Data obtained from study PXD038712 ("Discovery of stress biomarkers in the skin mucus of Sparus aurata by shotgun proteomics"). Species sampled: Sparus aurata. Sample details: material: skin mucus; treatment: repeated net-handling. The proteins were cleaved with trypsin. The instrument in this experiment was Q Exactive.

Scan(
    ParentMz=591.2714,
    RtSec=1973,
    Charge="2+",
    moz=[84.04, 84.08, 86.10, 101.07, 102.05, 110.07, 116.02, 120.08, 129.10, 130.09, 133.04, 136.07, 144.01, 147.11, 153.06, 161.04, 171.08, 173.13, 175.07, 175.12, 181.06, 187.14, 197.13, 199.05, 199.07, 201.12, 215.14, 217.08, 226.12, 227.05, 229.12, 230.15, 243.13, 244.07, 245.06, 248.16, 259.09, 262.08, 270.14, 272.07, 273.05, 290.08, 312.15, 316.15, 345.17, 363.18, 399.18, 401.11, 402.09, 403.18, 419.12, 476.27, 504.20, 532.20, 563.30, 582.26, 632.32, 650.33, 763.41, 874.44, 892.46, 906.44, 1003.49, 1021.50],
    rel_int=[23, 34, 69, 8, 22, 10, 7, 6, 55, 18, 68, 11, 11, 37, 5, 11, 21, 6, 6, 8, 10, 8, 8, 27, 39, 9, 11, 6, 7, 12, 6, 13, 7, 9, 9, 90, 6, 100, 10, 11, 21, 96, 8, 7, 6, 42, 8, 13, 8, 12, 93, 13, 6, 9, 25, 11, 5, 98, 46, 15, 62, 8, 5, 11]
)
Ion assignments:
- y1, 147.11
- y2, 248.16
- y3, 363.18
- y4, 476.27
- y5, 563.30
- y6, 650.33
- y7, 763.41
- y8, 892.46
- y9, 1021.50
- b2, 290.08
- b3, 419.12
- b4, 532.20
- y1-H2O, 129.10
- y1-NH3, 130.09
- y2-H2O, 230.15
- y3-H2O, 345.17
- y6-H2O, 632.32
- y8-H2O, 874.44
- y9-H2O, 1003.49
- b2-H2O, 272.07
- b3-H2O, 401.11
- a1, 133.04
- a2, 262.08
- parent-H2O²⁺, 582.26
- IS-CO internal, 173.13
- SS internal, 175.07
- DT-H2O internal, 199.07
- IS internal, 201.12
- EI-CO internal, 215.14
- DT internal, 217.08
- ID internal, 229.12
- EI internal, 243.13
- EE internal, 259.09
- SID internal, 316.15
- SSID internal, 403.18
- immonium E-H2O, 84.04
- immonium K-NH3, 84.08
- immonium L/I, 86.10
- immonium E, 102.05
Peptide matches:
* C(cam)EEISSIDTK [0.99]
PTMs: carbamidomethylation on C1
Share of listed intensity explained: 82%
Bonds covered: 9 of 9
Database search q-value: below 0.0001
Order not shown by the fragments: none